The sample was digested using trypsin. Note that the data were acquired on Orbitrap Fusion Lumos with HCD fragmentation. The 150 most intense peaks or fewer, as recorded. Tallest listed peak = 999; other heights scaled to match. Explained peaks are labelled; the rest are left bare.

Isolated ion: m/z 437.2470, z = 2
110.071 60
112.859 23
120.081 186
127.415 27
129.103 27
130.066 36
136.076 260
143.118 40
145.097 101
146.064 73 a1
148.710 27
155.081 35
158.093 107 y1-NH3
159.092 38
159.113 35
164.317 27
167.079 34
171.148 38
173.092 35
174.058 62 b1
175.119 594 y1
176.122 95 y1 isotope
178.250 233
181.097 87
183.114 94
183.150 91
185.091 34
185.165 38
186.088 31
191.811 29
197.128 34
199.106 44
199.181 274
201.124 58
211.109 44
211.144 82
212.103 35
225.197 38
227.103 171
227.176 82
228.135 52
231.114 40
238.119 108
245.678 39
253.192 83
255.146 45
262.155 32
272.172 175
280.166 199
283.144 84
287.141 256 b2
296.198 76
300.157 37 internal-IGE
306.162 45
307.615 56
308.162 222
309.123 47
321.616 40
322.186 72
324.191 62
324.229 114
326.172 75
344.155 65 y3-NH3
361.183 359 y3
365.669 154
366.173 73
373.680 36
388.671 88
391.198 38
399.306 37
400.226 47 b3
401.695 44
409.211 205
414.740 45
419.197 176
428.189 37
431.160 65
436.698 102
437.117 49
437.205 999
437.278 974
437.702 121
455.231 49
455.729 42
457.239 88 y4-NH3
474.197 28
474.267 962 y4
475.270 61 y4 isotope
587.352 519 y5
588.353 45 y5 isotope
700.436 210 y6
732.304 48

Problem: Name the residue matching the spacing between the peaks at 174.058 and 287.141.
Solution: The gap comes to 113.083. The residue that fits is leucine or isoleucine (L/I), residue mass 113.084.

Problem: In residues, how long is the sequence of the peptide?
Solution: The peptide has 7 residues.

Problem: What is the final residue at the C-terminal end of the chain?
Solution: Arginine, symbol R.

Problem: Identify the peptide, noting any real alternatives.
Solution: [+42.0106]-MLIIGER
Probability: 0.99

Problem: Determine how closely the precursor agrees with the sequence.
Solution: Error in ppm: +0.5 (calculated m/z 437.2468).

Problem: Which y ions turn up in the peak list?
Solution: y1, y3, y4, y5 and y6.